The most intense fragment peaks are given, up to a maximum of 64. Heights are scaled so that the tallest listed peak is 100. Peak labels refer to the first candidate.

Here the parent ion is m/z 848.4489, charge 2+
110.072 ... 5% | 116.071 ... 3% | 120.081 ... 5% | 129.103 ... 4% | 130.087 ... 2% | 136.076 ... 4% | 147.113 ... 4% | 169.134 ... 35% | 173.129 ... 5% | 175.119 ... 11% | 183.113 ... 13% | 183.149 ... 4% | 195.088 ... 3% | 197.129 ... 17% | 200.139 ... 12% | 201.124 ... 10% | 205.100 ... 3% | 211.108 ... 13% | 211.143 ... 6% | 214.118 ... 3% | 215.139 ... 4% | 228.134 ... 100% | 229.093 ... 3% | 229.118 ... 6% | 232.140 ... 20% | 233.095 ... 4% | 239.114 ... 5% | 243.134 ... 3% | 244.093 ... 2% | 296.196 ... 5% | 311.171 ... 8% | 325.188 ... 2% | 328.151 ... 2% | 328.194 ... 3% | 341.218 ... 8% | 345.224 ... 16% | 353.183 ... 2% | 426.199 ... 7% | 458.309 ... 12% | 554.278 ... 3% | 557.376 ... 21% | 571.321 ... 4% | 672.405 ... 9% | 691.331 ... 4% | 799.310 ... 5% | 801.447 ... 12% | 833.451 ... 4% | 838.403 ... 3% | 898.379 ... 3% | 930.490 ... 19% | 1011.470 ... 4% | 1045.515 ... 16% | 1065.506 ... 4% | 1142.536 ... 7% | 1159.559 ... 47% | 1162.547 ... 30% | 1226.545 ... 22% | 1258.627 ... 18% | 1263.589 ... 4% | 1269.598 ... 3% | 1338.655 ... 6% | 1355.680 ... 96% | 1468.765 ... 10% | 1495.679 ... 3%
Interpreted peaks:
- 175.119: y1
- 232.140: y2
- 345.224: y3
- 458.309: y4
- 557.376: y5
- 672.405: y6
- 801.447: y7
- 930.490: y8
- 1045.515: y9
- 1159.559: y10
- 1258.627: y11
- 1355.680: y12
- 1468.765: y13
- 228.134: b2
- 341.218: b3
- 1142.536: y10-NH3
- 1338.655: y12-NH3
- 211.108: b2-NH3
- 200.139: a2
- 169.134: int PV-CO
- 183.149: int LP-CO
- 197.129: int PV
- 211.143: int LP
- 214.118: int VN
- 311.171: int PVN
- 325.188: int NLP
- 426.199: int PVND
Best candidate: LNLPVNDEEDVIIGR [99%]
Modifications: none | Formula: C73H122N20O26 | Calculated mass: 1694.8839 Da | Precursor error: -0.4 ppm | Share of listed intensity explained: 73% | Cleavages seen: 13 of 14

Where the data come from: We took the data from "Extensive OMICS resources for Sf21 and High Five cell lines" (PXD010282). The study covers Spodoptera frugiperda and Trichoplusia ni. Conditions of this sample: strain: Sf21; material: cells; extract: tryptic peptides, high pH reversed-phase prefractionated; method: MaxQuant Andromeda peak list, HCD FTMS. Enzyme: trypsin. Multiply charged fragments may be listed at their singly charged m/z, since the data were charge-deconvoluted.